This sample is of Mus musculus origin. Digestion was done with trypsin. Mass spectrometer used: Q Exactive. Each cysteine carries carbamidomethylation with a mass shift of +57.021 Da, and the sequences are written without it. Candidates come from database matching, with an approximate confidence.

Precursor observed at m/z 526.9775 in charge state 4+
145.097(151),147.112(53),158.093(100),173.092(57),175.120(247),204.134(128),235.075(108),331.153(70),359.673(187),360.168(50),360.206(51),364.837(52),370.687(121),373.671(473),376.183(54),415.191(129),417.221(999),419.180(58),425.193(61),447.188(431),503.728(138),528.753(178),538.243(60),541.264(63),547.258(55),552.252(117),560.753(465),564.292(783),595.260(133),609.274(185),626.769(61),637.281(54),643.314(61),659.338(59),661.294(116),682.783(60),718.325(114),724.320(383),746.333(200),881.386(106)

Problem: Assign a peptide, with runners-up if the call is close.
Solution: RHEEGHM(+15.99)LNCTCFGQGR
Conf.: 99%

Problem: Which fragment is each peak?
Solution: y1-NH3+ = 158.093; y1+ = 175.120; b6++ = 373.671; y4+ = 417.221; b7++ = 447.188; b8++ = 503.728; y5-NH3+ = 547.258; b4+ = 552.252; b9++ = 560.753; y5+ = 564.292; b5+ = 609.274; b11-NH3++ = 682.783; y6+ = 724.320; b6+ = 746.333

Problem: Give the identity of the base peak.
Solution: m/z 417.221 is assigned as y4+, that is, the last 4 residues (GQGR), charge 1+.

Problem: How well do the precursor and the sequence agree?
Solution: Since the calculated m/z is 526.9769, the error works out to +1.1 ppm.

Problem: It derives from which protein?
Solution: Fibronectin (Fn1, P11276), residues 534 to 550.